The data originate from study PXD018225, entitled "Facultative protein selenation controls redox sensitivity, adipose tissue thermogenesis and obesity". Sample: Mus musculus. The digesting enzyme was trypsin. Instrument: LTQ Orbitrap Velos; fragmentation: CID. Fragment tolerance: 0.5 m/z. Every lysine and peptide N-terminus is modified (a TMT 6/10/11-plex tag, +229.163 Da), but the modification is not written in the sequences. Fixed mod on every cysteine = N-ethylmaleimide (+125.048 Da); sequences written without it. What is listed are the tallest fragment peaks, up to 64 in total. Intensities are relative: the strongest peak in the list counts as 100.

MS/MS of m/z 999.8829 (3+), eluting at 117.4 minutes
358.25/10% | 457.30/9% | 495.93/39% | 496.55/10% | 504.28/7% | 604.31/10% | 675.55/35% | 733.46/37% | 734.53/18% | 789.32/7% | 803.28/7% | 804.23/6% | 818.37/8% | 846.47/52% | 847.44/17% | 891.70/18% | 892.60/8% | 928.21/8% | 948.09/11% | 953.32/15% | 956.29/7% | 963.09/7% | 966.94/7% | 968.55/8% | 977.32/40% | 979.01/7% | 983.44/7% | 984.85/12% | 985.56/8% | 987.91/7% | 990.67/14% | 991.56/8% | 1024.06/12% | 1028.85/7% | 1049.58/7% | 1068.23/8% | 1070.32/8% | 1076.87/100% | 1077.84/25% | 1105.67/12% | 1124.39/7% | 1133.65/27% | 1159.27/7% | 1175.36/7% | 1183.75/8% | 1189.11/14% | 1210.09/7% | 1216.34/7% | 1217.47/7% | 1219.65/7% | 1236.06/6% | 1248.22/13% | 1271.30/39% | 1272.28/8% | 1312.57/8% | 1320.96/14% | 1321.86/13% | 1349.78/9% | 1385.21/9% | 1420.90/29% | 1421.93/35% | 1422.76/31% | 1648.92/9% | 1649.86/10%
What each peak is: 358.25 b1, 457.30 b2, 495.93 y4²⁺, 504.28 y2, 604.31 b3, 675.55 y7²⁺, 733.46 b4, 734.53 b4 13C, 846.47 b5, 847.44 b5 13C, 891.70 y11²⁺, 956.29 y12²⁺, 984.85 y13²⁺, 990.67 y4, 991.56 y4 13C, 1076.87 y15²⁺, 1105.67 y5, 1189.11 y17-NH3²⁺ or y17-H2O²⁺, 1271.30 y18²⁺, 1320.96 y19²⁺, 1349.78 y7, 1420.90 b11, 1648.92 b13, 1649.86 b13 13C
Likeliest peptide: QVFEIPSGEGFLDMIDKEQK
Posterior probability: 99%
Modified residues: only the fixed ones
Chemical formula: C127[13C]12H220N27[15N]3O40S
Theoretical neutral mass: 2996.6137 Da
Bonds covered: 13 of 19
Organism: Mus musculus
Precursor neutral mass: 2996.627 Da
Residues whose order the peaks leave open: P6-S7, G10-F11, L12-D13, M14-I15, K17-E18, Q19-K20